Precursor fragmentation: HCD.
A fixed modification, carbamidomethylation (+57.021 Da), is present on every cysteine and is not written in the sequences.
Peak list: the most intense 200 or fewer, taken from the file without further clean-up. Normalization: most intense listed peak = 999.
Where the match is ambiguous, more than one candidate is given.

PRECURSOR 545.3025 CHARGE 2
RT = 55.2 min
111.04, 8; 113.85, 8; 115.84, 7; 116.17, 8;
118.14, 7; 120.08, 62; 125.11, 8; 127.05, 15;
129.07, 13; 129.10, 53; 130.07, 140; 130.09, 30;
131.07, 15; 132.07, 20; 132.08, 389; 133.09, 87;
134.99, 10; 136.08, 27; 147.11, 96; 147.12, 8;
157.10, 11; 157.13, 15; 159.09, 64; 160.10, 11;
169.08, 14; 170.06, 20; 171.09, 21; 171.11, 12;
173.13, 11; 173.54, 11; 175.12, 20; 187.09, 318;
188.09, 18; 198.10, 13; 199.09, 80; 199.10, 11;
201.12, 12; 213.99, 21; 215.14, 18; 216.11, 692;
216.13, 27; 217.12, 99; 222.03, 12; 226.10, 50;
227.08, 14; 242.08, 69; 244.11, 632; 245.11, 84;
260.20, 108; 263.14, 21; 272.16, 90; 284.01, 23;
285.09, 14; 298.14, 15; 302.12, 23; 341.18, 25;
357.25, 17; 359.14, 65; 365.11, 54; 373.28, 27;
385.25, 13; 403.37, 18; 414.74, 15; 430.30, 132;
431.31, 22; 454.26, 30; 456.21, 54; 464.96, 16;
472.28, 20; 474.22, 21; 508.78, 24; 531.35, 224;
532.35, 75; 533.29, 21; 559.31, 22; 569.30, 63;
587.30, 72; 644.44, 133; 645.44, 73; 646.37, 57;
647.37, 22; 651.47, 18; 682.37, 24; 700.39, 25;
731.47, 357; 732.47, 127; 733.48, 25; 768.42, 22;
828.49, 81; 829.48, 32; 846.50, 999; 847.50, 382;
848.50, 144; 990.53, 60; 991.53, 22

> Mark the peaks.
y1+ +K	147.11
y2+ +L	260.20
y3+ +L	373.28
y4+ +G	430.30
y5+ +T	531.35
y6+ +L	644.44
y7+ +S	731.47
y8+ +D	846.50
b2+ +GW	244.11
b3+ +D	359.14
y1-H2O+	129.10
y1-NH3+	130.09
y8-H2O+	828.49
b2-H2O+	226.10
a2+	216.11
int GL	171.11
int SL-CO	173.13
int SL	201.12
int LT	215.14
int LTG	272.16
int WD	302.12
int LTGL	385.25
imm W	159.09
imm W M+1	160.10
a2+ M+1	217.12
b2+ M+1	245.11
y4+ M+1	431.31
y5+ M+1	532.35
y6+ M+1	645.44
y7+ M+1	732.47
y7+ M+2	733.48
y8-H2O+ M+1	829.48
y8+ M+1	847.50
y8+ M+2	848.50

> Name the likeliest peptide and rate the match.
GWDSLTGLLK, probability 99%

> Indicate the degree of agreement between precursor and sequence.
Error in ppm: +3.5 (calculated m/z 545.3006).

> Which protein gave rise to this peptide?
Endoplasmic reticulum aminopeptidase 1 (ERAP1, Q9NZ08), residues 616 to 625.

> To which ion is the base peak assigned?
The peak at m/z 846.50 is y8+: the last 8 residues (DSLTGLLK), charge 1+.

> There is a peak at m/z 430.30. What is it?
m/z 430.30, ion y4+, the last 4 residues (GLLK), charge 1+.